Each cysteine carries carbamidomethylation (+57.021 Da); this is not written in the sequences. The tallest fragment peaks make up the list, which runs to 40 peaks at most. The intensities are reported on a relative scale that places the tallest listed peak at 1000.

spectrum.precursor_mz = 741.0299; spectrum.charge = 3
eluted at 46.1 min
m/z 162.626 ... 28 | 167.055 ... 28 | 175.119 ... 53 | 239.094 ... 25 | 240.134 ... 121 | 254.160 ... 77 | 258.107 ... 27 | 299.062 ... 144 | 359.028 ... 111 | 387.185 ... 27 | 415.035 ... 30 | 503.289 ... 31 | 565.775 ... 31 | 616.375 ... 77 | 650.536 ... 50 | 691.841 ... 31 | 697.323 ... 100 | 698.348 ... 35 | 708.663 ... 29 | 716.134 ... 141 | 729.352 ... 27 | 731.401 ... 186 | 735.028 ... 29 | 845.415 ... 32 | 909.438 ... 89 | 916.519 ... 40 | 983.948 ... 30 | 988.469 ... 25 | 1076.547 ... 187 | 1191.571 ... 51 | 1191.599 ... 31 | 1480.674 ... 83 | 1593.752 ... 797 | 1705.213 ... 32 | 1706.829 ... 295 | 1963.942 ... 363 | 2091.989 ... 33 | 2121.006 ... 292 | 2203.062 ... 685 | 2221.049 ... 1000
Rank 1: EKEQILSSDDCGKDLTGAVR
Confidence: confident, 99%
Formula: C90H153N27O36S
Mass error: -0.6 ppm
Intensity explained: 47%
Backbone bonds with an ion: 13 of 19
Order not fixed by the main ion series: E1-K2, S8-D9, G12-K13, T16-V19
Fragment matches:
ion	m/z
y1	175.119
b2-H2O	240.134
int. EQ	258.107
b3	387.185
y5	503.289
y6	616.375
y13(2+)	697.323
y7	731.401
precursor-H2O(3+)	735.028
y16-NH3(2+)	845.415
y17-NH3(2+)	909.438
y9	916.519
y10	1076.547
y11	1191.571
y14	1480.674
y15	1593.752
y16	1706.829
y18	1963.942

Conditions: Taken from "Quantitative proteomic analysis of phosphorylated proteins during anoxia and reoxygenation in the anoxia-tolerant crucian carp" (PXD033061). Biological source: Carassius carassius. Recorded for this sample: material: brain; extract: phosphopeptides (TiO2 enrichment). The digesting enzyme was trypsin. Spectra from Q Exactive.